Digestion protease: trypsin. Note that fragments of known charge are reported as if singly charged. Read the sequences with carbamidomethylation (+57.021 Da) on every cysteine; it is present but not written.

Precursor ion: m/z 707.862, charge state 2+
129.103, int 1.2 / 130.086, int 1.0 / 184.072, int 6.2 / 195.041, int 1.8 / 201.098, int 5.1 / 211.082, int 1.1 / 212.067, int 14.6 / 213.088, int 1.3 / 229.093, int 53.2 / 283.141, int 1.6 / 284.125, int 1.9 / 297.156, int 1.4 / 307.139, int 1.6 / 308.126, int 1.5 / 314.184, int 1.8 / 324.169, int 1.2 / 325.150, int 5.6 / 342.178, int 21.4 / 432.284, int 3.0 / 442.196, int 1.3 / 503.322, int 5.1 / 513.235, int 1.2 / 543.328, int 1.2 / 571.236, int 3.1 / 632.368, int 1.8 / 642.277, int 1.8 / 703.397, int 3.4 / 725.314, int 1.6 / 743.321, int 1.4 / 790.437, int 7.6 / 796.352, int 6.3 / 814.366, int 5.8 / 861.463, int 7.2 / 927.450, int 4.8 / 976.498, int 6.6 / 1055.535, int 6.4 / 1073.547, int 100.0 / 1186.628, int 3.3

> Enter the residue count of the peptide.
14 residues.

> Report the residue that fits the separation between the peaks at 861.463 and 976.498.
Taking the difference yields 115.035, in agreement with aspartate (D), residue mass 115.027.

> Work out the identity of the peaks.
432.284 (y4+); 503.322 (y5+); 632.368 (y6+); 703.397 (y7+); 790.437 (y8+); 861.463 (y9+); 976.498 (y10+); 1073.547 (y11+); 1186.628 (y12+); 229.093 (b2+); 342.178 (b3+); 129.103 (y1-H2O+); 130.086 (y1-NH3+); 1055.535 (y11-H2O+); 211.082 (b2-H2O+); 212.067 (b2-NH3+); 324.169 (b3-H2O+); 325.150 (b3-NH3+); 201.098 (a2+); 314.184 (a3+); 213.088 (int PD); 284.125 (int PDA); 442.196 (int PDASA); 571.236 (int PDASAE)

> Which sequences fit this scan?
* NNLPDASAEATALK, very strong

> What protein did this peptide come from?
Glycerate kinase (LOC113495301, A0A7E5VNB4, Trichoplusia ni), residues 106 to 119.

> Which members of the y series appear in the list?
y4, y5, y6, y7, y8, y9, y10, y11 and y12.

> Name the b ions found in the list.
b2 and b3.

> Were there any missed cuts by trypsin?
The peptide contains none.